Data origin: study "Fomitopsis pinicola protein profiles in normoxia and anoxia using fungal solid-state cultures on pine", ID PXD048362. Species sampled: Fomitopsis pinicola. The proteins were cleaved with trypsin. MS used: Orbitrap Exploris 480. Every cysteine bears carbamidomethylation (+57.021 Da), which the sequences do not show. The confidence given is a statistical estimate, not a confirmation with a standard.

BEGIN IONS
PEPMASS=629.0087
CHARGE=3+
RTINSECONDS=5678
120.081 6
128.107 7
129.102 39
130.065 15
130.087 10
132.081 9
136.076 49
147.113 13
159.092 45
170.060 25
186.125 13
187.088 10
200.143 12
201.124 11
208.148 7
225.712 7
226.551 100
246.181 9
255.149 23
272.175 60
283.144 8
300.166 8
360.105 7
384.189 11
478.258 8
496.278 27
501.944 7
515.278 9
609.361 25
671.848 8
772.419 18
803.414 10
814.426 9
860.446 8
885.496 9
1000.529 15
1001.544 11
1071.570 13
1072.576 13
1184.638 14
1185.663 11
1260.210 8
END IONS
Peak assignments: 129.10: y1-H2O, 130.09: y1-NH3, 136.08: imm. Y, 147.11: y1, 159.09: imm. W, 186.13: internal-GK, 201.12: internal-IS, 246.18: y2, 272.18: a2, 300.17: b2, 478.26: y4-H2O, 496.28: y4, 609.36: y5, 772.42: y6, 885.50: b8, 1000.53: b9, 1071.57: y9, 1072.58: y9 13C, 1184.64: y10
Sequence: WISGKELADLYLSYVK
How sure: 99%
Chemical formula: C90H137N19O25
Calculated monoisotopic mass: 1884.0033 Da
Precursor error: +0.5 ppm
Matched intensity: 55%
From protein: phosphopyruvate hydratase (FOMPIDRAFT_1026101, S8F7G9)
Residues: 272-287
Precursor neutral mass: 1884.004 Da
Order taken from the database: W1-I2, S3-E6, S13-Y14